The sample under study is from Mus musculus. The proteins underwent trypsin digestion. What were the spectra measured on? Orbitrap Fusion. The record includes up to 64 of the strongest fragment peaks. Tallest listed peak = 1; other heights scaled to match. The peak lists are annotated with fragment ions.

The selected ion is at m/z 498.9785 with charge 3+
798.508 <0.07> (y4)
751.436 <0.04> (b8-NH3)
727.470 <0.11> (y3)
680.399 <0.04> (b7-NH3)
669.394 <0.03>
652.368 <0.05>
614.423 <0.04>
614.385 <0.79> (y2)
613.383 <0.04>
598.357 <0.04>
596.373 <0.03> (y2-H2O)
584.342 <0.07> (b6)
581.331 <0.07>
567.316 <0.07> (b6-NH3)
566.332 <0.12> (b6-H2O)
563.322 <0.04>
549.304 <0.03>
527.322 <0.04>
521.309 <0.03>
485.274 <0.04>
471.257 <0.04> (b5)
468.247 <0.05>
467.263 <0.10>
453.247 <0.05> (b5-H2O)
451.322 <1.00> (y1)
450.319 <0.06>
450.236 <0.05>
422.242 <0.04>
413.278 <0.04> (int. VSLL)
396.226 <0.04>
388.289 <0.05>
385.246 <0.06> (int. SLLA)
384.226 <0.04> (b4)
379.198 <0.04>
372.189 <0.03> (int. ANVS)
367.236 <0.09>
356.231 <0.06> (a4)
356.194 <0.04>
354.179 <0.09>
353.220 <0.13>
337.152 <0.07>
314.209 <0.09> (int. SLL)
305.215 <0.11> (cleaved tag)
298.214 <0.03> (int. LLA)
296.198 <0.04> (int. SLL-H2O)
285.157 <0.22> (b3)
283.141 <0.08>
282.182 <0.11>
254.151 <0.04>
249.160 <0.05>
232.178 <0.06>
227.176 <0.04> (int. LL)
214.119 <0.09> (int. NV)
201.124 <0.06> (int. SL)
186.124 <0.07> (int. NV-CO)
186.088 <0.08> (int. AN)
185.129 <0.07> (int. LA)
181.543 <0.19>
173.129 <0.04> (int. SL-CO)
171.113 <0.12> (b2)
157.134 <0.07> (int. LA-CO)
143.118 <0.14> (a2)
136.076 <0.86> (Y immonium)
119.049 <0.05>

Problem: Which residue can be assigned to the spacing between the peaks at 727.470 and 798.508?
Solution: The residue matching the gap of 71.038 is alanine (A), residue mass 71.037.

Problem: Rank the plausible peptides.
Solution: VANVSLLALYK[+304.2071]
Estimated confidence: almost certain, 99%

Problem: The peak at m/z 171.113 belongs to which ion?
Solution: The peak at m/z 171.113 is the ion b2, which here means the first 2 residues (VA), charge 1+.

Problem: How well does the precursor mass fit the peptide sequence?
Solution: -0.4 ppm, based on a calculated m/z of 498.9787.